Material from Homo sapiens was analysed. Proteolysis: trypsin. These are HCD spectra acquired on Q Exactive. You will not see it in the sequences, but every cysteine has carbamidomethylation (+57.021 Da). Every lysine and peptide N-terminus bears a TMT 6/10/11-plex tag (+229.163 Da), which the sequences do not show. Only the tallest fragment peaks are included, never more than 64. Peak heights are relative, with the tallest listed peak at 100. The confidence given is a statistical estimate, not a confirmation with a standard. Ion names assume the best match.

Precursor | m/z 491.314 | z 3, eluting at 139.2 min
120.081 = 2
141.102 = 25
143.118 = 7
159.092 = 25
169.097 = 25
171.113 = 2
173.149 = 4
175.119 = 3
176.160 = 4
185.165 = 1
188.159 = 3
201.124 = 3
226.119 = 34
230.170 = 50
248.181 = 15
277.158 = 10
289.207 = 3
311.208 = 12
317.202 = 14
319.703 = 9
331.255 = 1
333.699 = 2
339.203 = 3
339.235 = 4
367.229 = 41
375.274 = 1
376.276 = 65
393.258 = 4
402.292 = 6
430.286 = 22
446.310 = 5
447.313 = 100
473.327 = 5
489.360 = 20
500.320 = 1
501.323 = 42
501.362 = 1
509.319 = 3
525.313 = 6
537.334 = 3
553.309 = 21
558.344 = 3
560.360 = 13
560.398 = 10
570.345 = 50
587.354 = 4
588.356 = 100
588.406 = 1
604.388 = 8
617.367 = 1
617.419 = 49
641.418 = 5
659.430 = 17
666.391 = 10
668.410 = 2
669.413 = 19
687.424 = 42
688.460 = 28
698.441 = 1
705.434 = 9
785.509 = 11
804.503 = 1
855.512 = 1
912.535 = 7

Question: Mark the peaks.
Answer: 141.102: int(PA-CO); 143.118: int(GI-CO); 169.097: int(PA); 171.113: int(GI); 226.119: int(PAG); 230.170: tag ion; 289.207: a_1; 317.202: b_1; 339.203: int(PAGI); 376.276: y_1; 393.258: y_6^2; 402.292: a_2; 430.286: b_2; 447.313: y_2; 473.327: a_3; 501.323: b_3; 560.360: a_4; 560.398: y_3; 570.345: b_4-H2O; 588.356: b_4; 617.419: y_4; 659.430: a_5; 669.413: b_5-H2O; 687.424: b_5; 688.460: y_5; 785.509: y_6; 855.512: b_7; 912.535: b_8

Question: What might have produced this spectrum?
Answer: {"SLASVPAGIAK": 0.99}
Likely also present: HWLVTDIK [z=3] - 489.360: y_2; 553.309: b_2; 604.388: y_3; 666.391: b_3; 705.434: y_4; 804.503: y_5